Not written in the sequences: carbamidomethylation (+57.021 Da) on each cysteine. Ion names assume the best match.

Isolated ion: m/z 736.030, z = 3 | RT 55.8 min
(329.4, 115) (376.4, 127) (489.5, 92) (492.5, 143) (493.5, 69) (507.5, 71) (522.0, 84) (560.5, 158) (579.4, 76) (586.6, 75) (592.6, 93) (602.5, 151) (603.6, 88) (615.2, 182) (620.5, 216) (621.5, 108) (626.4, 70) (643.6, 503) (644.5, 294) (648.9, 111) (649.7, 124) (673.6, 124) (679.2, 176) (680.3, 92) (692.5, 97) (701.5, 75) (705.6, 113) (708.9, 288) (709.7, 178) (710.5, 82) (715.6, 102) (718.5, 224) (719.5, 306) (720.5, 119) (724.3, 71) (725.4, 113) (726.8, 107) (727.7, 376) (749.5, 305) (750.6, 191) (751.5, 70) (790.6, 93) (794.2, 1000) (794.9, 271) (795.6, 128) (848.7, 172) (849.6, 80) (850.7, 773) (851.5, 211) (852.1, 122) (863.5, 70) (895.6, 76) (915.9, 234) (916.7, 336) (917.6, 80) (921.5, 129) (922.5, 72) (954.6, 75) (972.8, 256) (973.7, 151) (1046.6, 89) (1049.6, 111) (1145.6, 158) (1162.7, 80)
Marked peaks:
y3	329.4
y4	492.5
y6	692.5
y7	749.5
y8	848.7
y10(2+)	522.0
y11(2+)	579.4
y12(2+)	615.2
y13(2+)	643.6
y14(2+)	708.9
y16(2+)	794.2
y17(2+)	850.7
y19(2+)	972.8
b3	376.4
b4	507.5
b5	620.5
b7	790.6
b8	921.5
b10	1049.6
b6-H2O	715.6
a6	705.6
b5-H2O or b12-H2O(2+)	602.5
b5+i	621.5
y7+i	750.6
y8+i	849.6
b8+i	922.5
Peptide: FDLMLLGMGADGHVGSLYPGR
Chance of being right: 99%
Mods: none; Theoretical neutral mass: 2205.0711 Da; Bonds covered: 14 of 20; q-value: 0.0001; Protein: Glucosamine/galactosamine-6-phosphate isomerase domain-containing protein (CHLRE_08g370650v5, A0A2K3DH97); Location: 215-235; Residues whose order the peaks leave open: F1-D2, L6-G7, G12-H13, S16-L17, P19-R21

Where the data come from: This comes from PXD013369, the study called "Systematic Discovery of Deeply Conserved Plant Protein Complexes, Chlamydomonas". Species of origin: Chlamydomonas reinhardtii. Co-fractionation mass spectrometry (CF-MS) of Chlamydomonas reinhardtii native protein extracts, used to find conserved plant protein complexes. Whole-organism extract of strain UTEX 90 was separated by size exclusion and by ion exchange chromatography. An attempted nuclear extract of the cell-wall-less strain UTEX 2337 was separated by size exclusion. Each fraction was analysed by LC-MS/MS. Experimental condition: run type: fraction series; material: whole cells; fraction: 50. Proteins were subjected to digestion with trypsin. Which fragmentation method? CID. Fragments were measured at unit resolution, so match them within 0.5 m/z.